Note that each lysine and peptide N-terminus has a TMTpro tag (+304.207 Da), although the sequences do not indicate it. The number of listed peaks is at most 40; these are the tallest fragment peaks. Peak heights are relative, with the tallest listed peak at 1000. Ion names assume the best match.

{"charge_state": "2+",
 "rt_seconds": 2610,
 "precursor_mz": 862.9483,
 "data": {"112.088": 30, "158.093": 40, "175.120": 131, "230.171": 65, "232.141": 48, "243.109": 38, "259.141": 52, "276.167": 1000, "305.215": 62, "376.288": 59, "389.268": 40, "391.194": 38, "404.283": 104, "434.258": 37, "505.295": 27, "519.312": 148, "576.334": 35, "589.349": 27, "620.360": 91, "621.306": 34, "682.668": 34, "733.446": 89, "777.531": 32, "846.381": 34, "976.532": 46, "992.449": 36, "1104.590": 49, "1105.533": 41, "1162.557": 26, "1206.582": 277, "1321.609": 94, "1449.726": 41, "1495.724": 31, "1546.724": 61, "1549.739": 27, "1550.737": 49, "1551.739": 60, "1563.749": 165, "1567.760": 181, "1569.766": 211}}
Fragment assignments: 175.120 y1+ +R, 276.167 y2+ +T, 391.194 y3+ +D, 621.306 y5+ +VM, 992.449 y8+ +ENQ, 1105.533 y9+ +L, 1206.582 y10+ +T, 1321.609 y11+ +D, 404.283 b1+ +V, 519.312 b2+ +D, 620.360 b3+ +T, 733.446 b4+ +L, 976.532 b6+ +EN, 1104.590 b7+ +Q, 1449.726 b10+ +VMD, 158.093 y1-NH3+, 259.141 y2-NH3+, 846.381 y7-NH3+, 376.288 a1+, 243.109 internal-NQ, 112.088 immonium R-NH3, 305.215 tag ion
Best candidate: VDTLENQVMDTR - 99%
Modified residues: only the fixed ones
Calculated mass: 1723.8735 Da
Error: +4.9 ppm
Share of listed intensity explained: 69%
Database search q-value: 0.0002
Protein: Glutathione S-transferase Mu 3 (Gstm3, P19639)

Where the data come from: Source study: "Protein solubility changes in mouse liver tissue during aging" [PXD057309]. In terms of species, the sample is from Mus musculus. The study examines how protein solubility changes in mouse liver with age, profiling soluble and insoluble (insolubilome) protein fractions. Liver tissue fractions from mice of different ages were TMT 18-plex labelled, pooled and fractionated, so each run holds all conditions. The sample: run type: fraction series; material: liver; fraction: 22. Proteins were digested with trypsin. Measured on Orbitrap Exploris 480 (HCD).